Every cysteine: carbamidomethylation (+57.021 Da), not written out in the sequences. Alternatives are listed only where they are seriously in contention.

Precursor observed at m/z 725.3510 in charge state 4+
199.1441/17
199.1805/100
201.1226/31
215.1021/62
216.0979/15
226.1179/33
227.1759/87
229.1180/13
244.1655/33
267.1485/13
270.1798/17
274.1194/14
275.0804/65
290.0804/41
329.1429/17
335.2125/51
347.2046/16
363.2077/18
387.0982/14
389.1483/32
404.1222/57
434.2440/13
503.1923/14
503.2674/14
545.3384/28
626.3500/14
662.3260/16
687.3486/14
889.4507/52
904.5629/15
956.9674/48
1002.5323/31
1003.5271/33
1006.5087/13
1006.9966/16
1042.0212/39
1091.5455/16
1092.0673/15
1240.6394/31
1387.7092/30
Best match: DVNCEVVAVSVDSHFTHLAW(+31.99)INTPR (0.35)
Precursor neutral mass: 2897.375 Da
Annotated peaks:
- 889.4507: y7
- 1002.5323: y8
- 1240.6394: y10
- 1387.7092: y11
- 956.9674: y16²⁺
- 1006.5087: y17²⁺
- 1042.0212: y18²⁺
- 1091.5455: y19²⁺
- 215.1021: b2
- 329.1429: b3
- 270.1798: int VVA
- 389.1483: int CEV
- 404.1222: int NCE
- 503.1923: int VNCE
- 1003.5271: y8 isotope

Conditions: The biological material was derived from Taeniopygia guttata. Sample details: run type: fraction series; extract: RIPA buffer protein extract, SDS-PAGE in-gel tryptic digest. The digestion used trypsin. Data were collected with HCD fragmentation on Q Exactive.